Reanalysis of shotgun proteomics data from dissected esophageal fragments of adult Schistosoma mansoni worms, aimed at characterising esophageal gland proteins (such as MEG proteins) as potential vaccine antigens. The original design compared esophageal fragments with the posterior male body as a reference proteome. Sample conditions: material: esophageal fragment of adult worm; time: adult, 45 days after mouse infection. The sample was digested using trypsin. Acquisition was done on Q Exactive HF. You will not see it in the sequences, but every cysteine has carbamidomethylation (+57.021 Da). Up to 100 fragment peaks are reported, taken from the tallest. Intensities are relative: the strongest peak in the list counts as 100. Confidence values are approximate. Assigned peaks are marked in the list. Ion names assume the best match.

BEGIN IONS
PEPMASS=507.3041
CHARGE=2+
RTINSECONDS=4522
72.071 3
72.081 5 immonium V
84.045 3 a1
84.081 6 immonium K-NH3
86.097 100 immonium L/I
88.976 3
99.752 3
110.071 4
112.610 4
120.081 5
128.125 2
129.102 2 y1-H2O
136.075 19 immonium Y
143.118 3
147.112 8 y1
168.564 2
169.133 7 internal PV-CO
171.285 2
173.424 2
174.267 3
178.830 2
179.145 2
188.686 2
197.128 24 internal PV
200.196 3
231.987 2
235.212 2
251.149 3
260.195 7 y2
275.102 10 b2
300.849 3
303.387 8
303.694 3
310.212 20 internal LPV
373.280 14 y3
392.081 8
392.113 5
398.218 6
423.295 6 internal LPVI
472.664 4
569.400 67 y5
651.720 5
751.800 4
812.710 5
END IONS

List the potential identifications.
* [-17.0265]-QYGLPVILK - firm